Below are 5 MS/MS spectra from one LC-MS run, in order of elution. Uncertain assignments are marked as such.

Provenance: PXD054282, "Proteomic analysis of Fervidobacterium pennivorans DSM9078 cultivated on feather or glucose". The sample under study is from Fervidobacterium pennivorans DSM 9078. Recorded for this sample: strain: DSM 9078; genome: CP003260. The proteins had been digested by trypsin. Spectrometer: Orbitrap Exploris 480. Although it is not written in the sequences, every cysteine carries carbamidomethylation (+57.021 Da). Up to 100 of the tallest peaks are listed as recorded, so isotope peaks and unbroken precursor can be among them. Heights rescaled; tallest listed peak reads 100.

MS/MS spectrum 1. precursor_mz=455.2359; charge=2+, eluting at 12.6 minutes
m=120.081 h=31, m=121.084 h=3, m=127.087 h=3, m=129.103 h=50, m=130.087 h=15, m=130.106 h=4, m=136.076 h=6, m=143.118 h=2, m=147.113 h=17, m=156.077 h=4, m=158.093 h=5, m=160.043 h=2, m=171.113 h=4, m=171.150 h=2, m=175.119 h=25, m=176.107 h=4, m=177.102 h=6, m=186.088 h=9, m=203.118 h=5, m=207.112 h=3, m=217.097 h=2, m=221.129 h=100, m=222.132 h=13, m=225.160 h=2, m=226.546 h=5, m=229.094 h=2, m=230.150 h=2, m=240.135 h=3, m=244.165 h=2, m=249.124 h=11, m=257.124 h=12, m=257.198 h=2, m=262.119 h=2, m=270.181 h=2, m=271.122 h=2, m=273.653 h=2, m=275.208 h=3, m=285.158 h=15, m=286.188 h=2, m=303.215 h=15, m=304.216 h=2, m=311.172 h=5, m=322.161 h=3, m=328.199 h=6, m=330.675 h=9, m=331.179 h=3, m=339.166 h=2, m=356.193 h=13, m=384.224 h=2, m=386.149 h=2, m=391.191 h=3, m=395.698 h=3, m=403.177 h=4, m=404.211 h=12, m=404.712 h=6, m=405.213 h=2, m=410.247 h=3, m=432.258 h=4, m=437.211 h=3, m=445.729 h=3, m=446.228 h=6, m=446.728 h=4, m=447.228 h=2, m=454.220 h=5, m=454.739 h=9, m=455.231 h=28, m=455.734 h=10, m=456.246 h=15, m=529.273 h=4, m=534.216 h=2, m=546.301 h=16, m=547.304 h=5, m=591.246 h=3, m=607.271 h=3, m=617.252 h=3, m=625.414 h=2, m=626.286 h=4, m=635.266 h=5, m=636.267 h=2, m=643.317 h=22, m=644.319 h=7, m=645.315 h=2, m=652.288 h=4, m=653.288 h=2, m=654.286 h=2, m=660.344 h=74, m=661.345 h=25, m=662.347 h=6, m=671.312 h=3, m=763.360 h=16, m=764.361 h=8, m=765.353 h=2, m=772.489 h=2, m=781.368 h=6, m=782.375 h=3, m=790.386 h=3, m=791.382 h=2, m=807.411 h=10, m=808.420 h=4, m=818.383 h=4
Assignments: 129.103 [y1-H2O], 130.087 [y1-NH3], 130.106 [y1-H2O M+1], 147.113 [y1], 257.198 [y2-H2O], 271.122 [b2-NH3], 275.208 [y2], 386.149 [b3-NH3], 403.177 [b3], 446.228 [p-H2O²⁺], 446.728 [p-H2O²⁺ M+1], 447.228 [p-H2O²⁺ M+2], 534.216 [b4], 607.271 [a5], 617.252 [b5-H2O], 635.266 [b5], 636.267 [b5 M+1], 763.360 [b6], 764.361 [b6 M+1]
Candidate sequences: {"MRDMTKK": "90%"}
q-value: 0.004
Protein match: Rubrerythrin (Ferpe_0520, H9UAW5)
Taxon: Fervidobacterium pennivorans

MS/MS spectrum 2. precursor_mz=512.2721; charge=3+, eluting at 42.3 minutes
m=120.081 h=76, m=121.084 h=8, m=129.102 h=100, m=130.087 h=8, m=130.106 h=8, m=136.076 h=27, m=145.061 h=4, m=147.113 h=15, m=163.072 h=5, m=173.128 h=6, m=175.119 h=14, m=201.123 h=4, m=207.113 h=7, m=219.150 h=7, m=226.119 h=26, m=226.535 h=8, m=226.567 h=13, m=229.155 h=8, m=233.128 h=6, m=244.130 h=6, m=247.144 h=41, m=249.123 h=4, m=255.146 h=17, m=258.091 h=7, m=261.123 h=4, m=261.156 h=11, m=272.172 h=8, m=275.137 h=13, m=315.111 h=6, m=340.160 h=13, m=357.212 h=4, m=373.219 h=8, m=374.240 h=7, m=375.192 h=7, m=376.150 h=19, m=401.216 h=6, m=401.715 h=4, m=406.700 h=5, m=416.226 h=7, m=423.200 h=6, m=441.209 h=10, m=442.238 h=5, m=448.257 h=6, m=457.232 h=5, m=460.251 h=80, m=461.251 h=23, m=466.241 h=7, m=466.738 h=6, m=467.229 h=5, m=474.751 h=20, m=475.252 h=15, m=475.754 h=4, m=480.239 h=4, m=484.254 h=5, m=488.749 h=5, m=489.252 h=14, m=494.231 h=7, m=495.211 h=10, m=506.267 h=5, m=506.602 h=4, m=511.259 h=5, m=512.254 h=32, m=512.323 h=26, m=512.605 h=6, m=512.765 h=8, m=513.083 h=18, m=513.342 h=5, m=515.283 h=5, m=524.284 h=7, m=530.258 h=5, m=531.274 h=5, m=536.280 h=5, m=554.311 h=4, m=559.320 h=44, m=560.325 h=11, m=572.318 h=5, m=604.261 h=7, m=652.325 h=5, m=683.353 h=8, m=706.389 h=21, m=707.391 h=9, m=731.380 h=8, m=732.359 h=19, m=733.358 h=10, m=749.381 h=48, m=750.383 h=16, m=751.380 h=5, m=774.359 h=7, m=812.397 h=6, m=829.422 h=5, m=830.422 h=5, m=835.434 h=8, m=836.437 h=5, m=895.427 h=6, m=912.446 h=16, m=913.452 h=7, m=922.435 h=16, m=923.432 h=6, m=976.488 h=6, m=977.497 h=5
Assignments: 120.081 [imm(F)], 121.084 [imm(F) M+1], 175.119 [y1], 255.146 [y2-NH3], 272.172 [y2], 373.219 [y3], 406.700 [b7-NH3²⁺], 442.238 [y4-H2O], 460.251 [y4], 461.251 [y4 M+1], 480.239 [b8-NH3²⁺], 488.749 [b8²⁺], 506.267 [p-H2O³⁺], 506.602 [p-H2O³⁺ M+1], 554.311 [b5-H2O], 559.320 [y5], 560.325 [y5 M+1], 572.318 [b5], 683.353 [b6-NH3], 706.389 [y6], 707.391 [y6 M+1], 812.397 [b7-NH3], 829.422 [b7], 830.422 [b7 M+1], 835.434 [y7], 836.437 [y7 M+1], 976.488 [b8], 977.497 [b8 M+1]
Candidate sequences: {"(-17.03)-QGKKFQEFVSTPR": "99%"}
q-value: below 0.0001
Protein match: ABC-type dipeptide transport system, periplasmic component (Ferpe_0761, H9UBI5)
Taxon: Fervidobacterium pennivorans

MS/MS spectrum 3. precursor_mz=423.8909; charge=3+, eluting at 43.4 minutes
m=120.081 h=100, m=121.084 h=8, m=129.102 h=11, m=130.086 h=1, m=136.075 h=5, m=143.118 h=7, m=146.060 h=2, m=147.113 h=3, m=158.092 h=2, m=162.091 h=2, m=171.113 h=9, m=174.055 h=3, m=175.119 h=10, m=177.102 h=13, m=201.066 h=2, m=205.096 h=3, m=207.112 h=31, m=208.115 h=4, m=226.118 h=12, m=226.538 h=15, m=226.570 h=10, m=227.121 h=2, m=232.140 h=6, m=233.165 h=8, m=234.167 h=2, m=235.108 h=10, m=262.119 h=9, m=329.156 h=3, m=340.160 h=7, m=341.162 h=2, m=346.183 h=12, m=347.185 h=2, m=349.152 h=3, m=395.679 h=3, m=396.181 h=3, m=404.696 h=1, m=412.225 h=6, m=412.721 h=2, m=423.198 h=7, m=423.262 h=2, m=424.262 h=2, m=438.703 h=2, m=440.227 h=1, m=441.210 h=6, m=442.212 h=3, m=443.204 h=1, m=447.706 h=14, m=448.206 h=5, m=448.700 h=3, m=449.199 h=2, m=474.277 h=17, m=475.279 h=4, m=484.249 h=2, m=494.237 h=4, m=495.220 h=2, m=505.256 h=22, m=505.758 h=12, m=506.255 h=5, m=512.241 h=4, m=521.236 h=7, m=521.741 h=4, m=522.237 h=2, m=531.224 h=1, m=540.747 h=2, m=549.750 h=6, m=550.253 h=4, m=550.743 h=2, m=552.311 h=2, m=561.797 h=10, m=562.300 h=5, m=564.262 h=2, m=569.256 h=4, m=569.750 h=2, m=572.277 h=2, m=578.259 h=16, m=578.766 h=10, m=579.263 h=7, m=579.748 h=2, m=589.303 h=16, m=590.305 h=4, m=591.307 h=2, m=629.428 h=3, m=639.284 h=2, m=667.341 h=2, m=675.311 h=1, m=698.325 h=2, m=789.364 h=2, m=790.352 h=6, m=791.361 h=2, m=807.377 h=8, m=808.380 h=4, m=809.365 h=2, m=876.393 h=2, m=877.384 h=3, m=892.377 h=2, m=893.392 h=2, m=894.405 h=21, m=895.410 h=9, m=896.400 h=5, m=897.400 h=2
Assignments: 120.081 [imm(F)], 121.084 [imm(F) M+1], 136.075 [imm(Y)], 158.092 [y1-NH3], 175.119 [y1], 233.165 [a2], 234.167 [a2 M+1], 412.225 [y6²⁺], 441.210 [b7²⁺], 505.256 [y8²⁺], 505.758 [y8²⁺ M+1], 506.255 [y8²⁺ M+2], 552.311 [y4], 561.797 [y9²⁺], 562.300 [y9²⁺ M+1], 667.341 [y5]
Candidate sequences: {"FLADRDYTIR": "99%"}
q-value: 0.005
Protein match: HEAT repeat-containing protein (Ferpe_1712, H9UE25)
Taxon: Fervidobacterium pennivorans

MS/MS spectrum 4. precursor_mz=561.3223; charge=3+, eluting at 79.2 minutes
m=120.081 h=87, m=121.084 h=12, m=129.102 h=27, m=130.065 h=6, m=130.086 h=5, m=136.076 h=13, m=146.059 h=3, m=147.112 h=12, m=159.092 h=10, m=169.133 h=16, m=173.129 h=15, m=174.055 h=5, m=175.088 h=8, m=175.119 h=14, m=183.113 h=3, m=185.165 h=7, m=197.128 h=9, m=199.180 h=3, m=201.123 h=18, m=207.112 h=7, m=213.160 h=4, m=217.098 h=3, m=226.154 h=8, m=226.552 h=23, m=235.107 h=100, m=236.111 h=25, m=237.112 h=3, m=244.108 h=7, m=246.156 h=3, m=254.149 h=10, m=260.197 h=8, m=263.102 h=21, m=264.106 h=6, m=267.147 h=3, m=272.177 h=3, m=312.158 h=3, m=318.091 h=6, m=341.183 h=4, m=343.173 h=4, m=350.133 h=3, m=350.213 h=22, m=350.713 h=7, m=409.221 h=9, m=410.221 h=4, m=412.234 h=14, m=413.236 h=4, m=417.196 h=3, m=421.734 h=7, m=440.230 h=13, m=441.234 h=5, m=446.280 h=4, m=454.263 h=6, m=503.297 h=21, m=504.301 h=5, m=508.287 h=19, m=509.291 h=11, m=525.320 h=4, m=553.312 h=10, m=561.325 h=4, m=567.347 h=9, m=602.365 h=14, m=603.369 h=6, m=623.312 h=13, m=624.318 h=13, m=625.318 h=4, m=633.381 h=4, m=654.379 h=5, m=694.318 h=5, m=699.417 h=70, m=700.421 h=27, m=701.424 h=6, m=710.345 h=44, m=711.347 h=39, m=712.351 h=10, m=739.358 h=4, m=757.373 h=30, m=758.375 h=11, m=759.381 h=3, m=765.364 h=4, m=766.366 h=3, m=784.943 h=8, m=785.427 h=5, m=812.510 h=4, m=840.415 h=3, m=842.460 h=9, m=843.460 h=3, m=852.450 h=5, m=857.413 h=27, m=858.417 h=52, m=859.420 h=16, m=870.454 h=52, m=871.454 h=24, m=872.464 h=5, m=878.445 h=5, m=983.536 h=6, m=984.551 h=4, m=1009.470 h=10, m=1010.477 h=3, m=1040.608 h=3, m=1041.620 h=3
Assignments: 129.102 [y1-H2O], 130.086 [y1-NH3], 147.112 [y1], 159.092 [imm(W)], 173.129 [a2], 183.113 [b2-H2O], 201.123 [b2], 254.149 [internal PVG], 260.197 [y2], 312.158 [b3-H2O], 341.183 [internal PKD], 343.173 [internal VGW], 350.213 [y6²⁺], 350.713 [y6²⁺ M+1], 417.196 [b4], 440.230 [internal PVGW], 441.234 [internal PVGW M+1], 446.280 [y3], 454.263 [internal PKDI], 503.297 [y4], 504.301 [y4 M+1], 553.312 [internal PVGWI], 561.325 [p³⁺], 567.347 [internal PKDIL], 602.365 [y5], 603.369 [y5 M+1], 633.381 [y11²⁺], 699.417 [y6], 700.421 [y6 M+1], 701.424 [y6 M+2], 739.358 [b7-H2O], 757.373 [b7], 758.375 [b7 M+1], 759.381 [b7 M+2], 784.943 [y14²⁺], 812.510 [y7], 842.460 [a8], 843.460 [a8 M+1], 852.450 [b8-H2O], 870.454 [b8], 871.454 [b8 M+1], 872.464 [b8 M+2], 983.536 [b9], 1040.608 [y9], 1041.620 [y9 M+1]
Candidate sequences: {"LSESPKDILPVGWIK": "99%"}
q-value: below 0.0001
Protein match: CRISPR system Cms protein Csm5 (Ferpe_1550, H9UDM4)
Taxon: Fervidobacterium pennivorans

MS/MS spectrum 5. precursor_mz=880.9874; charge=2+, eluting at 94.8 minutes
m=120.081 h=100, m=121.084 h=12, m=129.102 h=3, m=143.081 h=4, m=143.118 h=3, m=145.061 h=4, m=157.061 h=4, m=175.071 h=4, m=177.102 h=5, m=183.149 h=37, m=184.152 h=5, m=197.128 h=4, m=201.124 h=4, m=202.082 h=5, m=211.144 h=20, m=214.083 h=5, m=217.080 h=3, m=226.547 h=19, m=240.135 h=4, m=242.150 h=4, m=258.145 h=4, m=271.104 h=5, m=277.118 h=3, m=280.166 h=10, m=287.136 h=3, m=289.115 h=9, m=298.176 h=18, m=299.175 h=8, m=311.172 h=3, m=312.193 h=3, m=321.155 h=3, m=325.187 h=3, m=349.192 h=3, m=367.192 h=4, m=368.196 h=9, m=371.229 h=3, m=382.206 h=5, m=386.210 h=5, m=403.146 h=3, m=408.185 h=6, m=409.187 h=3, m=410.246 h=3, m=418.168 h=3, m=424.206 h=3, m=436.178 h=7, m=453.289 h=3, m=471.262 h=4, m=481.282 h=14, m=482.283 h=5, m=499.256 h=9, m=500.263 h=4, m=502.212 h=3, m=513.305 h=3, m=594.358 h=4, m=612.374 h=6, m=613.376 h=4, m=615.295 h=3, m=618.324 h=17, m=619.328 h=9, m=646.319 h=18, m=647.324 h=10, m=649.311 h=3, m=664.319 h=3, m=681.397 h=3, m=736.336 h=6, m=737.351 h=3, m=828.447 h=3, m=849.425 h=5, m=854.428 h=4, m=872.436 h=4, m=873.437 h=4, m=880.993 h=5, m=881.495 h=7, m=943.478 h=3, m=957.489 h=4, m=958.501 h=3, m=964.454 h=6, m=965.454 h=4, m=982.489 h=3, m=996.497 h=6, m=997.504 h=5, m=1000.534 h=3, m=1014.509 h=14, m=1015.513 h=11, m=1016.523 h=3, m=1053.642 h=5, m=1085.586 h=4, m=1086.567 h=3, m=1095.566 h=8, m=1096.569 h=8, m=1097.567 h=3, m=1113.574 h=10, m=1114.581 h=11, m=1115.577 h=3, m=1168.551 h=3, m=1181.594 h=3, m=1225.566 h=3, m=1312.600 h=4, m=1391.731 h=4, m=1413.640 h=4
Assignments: 120.081 [imm(F)], 121.084 [imm(F) M+1], 880.993 [p²⁺], 881.495 [p²⁺ M+1], 1053.642 [y10]
Candidate sequences: {"GAGFEFVDKIVGGVIPR": "60%"}